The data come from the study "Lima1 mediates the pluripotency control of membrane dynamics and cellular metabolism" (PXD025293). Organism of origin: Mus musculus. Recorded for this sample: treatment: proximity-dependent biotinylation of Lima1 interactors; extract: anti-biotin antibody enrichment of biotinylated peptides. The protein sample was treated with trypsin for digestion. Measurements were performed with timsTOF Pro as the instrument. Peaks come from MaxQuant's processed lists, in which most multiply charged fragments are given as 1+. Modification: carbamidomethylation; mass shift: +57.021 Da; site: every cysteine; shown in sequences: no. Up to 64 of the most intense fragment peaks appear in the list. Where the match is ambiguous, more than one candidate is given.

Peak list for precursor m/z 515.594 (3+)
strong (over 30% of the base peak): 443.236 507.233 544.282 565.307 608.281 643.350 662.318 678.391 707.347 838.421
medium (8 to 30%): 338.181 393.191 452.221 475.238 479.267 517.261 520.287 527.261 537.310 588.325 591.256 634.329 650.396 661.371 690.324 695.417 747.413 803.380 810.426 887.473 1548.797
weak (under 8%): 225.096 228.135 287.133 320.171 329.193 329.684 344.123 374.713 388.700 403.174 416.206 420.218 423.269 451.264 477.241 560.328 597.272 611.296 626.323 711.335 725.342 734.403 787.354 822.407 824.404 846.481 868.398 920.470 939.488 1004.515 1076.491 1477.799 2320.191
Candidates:
1. LSHLNLCVTNAM[Oxidation]R [confident]
Formula: C63H109N21O20S2 | Cleavages seen: 8 of 12 | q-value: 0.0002 | Measured neutral mass: 1543.760 Da
Interpreted peaks:
int SH: 225.096
int LN: 228.135
int TNA: 287.133
b3-H2O: 320.171
y3-CH4SO: 329.193
b3: 338.181
y3: 393.191
a4: 423.269
y4-CH4SO: 443.236
b4: 451.264
int SHLN: 452.221
y4: 507.233
a5: 537.310
y5-CH4SO: 544.282
b5: 565.307
y5-NH3: 591.256
y5: 608.281
y6-CH4SO: 643.350
a6: 650.396
b6-NH3: 661.371
b6: 678.391
y6-NH3: 690.324
y6: 707.347
y7-CH4SO: 803.380
a7: 810.426
b7: 838.421
b8-NH3: 920.470
y9-H2O: 1076.491